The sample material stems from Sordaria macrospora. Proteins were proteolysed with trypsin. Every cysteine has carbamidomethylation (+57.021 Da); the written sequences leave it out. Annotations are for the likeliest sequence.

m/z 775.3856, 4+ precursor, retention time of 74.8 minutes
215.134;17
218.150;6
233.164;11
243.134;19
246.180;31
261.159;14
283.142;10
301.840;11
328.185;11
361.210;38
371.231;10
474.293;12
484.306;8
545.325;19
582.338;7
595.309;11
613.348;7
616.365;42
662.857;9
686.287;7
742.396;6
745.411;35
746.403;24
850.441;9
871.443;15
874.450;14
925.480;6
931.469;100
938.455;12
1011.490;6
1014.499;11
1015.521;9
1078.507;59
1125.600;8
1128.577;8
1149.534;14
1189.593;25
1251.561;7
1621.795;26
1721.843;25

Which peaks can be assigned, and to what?
b2 = 243.134, y2 = 246.180, int(IDV) = 328.185, y3 = 361.210, b3 = 371.231, y4 = 474.293, b4 = 484.306, y5 = 545.325, b5 = 613.348, y6 = 616.365, b6 = 742.396, y7 = 745.411, b7 = 871.443, y8 = 874.450, y9 = 931.469, y10 = 1078.507, y11 = 1149.534, b14 = 1621.795

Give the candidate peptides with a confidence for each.
1) IEKLEEEGKDFFVGVQTAM(ox)GEEAAIDVK, probability 99%

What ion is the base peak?
Ion: y9. m/z: 931.469. Corresponds to the last 9 residues (GEEAAIDVK), charge 1+.

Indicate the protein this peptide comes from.
Eukaryotic translation initiation factor 5A (SMACR_01714, A0A8S9A1U8), residues 130 to 157.